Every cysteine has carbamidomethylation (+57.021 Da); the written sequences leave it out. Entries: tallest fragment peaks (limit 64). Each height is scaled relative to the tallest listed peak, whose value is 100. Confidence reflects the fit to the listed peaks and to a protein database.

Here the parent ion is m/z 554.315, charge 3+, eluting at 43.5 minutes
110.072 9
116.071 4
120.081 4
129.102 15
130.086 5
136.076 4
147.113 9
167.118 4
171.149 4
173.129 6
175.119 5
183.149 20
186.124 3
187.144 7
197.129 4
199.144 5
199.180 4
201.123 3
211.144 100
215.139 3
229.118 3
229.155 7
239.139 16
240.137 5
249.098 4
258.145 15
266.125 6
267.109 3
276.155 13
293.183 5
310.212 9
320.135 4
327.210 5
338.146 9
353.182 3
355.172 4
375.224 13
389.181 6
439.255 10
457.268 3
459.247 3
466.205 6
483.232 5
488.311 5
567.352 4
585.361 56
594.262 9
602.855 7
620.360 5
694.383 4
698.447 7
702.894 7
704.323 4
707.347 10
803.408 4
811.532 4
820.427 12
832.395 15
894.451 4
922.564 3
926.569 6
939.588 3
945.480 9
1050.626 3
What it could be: {"(+42.01)-TLAEHQQLIPLVEK": "very high"}
Calculated mass: 1659.9196 Da
Taxon: Homo sapiens
Measured neutral mass: 1659.923 Da
Explained peaks: {"H immonium": 110.072, "a1": 116.071, "y1-18": 129.102, "y1-17": 130.086, "y1": 147.113, "internal IP-28": 183.149, "internal VE-28": 201.123, "internal IP": 211.144, "internal VE": 229.118, "a2": 229.155, "b2-18": 239.139, "internal EH-18": 249.098, "y2-18": 258.145, "internal HQ": 266.125, "internal EH": 267.109, "y2": 276.155, "y5^2+": 293.183, "internal PLV": 310.212, "internal AEH-18": 320.135, "internal AEH": 338.146, "y3": 375.224, "internal PLVE": 439.255, "internal AEHQ": 466.205, "y4": 488.311, "y5-18": 567.352, "y5": 585.361, "y10^2+": 602.855, "y12-17^2+": 694.383, "y6": 698.447, "y12^2+": 702.894, "y7": 811.532, "b7-18": 832.395, "y8-17": 922.564, "y8": 939.588, "b8-18": 945.480, "y9-17": 1050.626}

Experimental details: Sample from Homo sapiens. Digestion was done with trypsin. The data were collected using HCD fragmentation.